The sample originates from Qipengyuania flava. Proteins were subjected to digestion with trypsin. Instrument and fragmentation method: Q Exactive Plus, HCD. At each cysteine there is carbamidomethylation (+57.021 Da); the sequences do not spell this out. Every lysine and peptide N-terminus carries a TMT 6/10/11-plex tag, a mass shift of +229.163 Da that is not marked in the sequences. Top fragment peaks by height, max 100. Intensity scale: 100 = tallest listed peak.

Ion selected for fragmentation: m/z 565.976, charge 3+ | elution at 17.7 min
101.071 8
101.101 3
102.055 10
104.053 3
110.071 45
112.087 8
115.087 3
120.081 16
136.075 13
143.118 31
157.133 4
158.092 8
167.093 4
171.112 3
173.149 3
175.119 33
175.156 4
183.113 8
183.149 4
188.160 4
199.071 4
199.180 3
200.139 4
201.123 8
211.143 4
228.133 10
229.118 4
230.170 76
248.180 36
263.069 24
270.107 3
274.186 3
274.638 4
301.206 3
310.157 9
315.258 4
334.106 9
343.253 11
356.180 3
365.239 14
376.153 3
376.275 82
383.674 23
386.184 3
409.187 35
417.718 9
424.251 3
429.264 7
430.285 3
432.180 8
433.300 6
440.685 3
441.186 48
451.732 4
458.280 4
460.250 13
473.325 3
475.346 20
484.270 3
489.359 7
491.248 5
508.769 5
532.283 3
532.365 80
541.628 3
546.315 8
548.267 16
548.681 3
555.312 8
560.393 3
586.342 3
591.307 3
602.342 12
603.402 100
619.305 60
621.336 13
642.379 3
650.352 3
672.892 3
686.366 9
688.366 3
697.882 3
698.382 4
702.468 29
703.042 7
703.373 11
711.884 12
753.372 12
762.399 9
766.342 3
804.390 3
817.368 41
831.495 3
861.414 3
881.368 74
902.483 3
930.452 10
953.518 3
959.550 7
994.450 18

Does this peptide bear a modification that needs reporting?
Yes, it bears oxidation on M2 and oxidation on M6.

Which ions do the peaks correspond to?
104.053	immonium M
228.133	int VAG
230.170	tag ion
334.106	int AM(+15.99)D
376.153	int M(+15.99)DL
376.275	y1
475.346	y2
484.270	b4-CH4SO
491.248	b3
532.365	y3
548.267	b4
555.312	b5-CH4SO
603.402	y4
619.305	b5
702.468	y5
766.342	b6
817.368	b7-CH4SO
881.368	b7
930.452	b8-CH4SO
994.450	b8

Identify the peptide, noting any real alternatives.
GM(+15.99)GGAM(+15.99)DLVAGVK - firm

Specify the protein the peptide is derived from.
CoA transferase subunit B (D0Y83_15610, A0A3T1CLH5), residues 125 to 137.

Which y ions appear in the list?
y1, y2, y3, y4 and y5.

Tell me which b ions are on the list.
b3, b4, b5, b6, b7 and b8.